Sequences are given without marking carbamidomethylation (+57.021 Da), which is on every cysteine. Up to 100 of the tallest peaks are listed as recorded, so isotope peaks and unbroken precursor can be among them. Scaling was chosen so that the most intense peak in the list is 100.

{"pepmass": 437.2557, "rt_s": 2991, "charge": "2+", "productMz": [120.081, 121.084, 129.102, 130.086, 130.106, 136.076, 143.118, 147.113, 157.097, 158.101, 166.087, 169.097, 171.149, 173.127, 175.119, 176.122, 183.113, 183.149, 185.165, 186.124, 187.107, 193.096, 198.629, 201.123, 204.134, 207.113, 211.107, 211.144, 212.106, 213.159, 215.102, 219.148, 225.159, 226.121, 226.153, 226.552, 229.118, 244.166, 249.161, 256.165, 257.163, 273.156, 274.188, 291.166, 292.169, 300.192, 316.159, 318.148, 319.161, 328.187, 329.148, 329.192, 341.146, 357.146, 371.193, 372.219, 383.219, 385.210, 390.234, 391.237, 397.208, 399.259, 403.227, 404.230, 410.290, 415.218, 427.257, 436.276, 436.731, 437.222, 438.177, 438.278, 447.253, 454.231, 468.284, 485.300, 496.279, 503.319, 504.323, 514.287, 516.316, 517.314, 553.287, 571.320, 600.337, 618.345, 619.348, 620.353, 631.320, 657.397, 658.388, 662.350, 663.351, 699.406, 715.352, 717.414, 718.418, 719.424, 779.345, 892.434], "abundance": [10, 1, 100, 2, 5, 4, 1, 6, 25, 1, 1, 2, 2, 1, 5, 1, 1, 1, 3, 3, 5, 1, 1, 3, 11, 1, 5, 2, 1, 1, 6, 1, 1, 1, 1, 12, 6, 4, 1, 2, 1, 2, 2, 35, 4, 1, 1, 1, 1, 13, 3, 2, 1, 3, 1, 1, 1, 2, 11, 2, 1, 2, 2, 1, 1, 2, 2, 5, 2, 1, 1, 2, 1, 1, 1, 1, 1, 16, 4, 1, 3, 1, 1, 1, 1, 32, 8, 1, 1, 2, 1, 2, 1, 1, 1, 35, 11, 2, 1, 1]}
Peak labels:
mz,ion
129.102,a2
130.086,y1-NH3
130.106,a2 M+1
147.113,y1
157.097,b2
158.101,b2 M+1
185.165,internal LV-CO
186.124,y2-H2O
187.107,y2-NH3
201.123,internal DL-CO
204.134,y2
213.159,internal LV
215.102,internal VD
229.118,internal DL
256.165,b3
273.156,y3-H2O
291.166,y3
292.169,y3 M+1
300.192,internal LVS
328.187,internal VDL
329.192,internal VDL M+1
371.193,b4
390.234,y4
391.237,y4 M+1
415.218,internal DLVS
427.257,internal VVDL
503.319,y5
504.323,y5 M+1
600.337,y6-H2O
618.345,y6
619.348,y6 M+1
620.353,y6 M+2
699.406,y7-H2O
717.414,y7
718.418,y7 M+1
719.424,y7 M+2
Rank 1: GVVDLVSGK
Posterior probability: 0.99
Elemental formula: C38H68N10O13; Precursor mass error: +0.1 ppm; Intensity explained: 77%; Bond coverage: 7 of 8; Organism: Fervidobacterium pennivorans; Neutral mass: 872.497 Da; Residues the ladder does not order: G1-V2

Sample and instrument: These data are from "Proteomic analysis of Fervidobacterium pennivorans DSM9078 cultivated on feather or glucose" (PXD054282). Species of origin: Fervidobacterium pennivorans DSM 9078. Experimental condition: strain: DSM 9078; genome: CP003260. The sample was digested using trypsin. Note that the instrument was Orbitrap Exploris 480.